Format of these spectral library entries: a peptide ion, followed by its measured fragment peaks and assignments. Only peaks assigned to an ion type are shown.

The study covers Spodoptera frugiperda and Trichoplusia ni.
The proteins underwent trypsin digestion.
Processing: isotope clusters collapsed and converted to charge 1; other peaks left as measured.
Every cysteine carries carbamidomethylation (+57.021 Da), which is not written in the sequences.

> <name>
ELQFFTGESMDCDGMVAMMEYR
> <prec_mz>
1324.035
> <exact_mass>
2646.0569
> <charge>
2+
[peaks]
120.081   38% = F immonium
175.119   27% = y1
215.139   18% = a2
225.123   33% = b2-H2O
231.114   14% = internal MV
242.150   22% = internal LQ
243.133   10% = b2
248.139   15% = internal QF-CO
249.122   9% = internal FT
267.149   12% = internal FF-CO
276.134   17% = internal QF
295.144   13% = internal FF
338.182   67% = y2
353.181   100% = b3-H2O
371.192   60% = b3
467.224   22% = y3
500.248   20% = b4-H2O
518.261   12% = b4
598.264   36% = y4
729.305   38% = y5
800.342   75% = y6
899.409   29% = y7
1087.472   91% = y9
1202.500   16% = y10
1362.529   58% = y11
1477.553   28% = y12
1695.626   54% = y14
1824.668   11% = y15
1881.692   42% = y16
1982.752   13% = y17
2129.799   11% = y18
Probability: 99%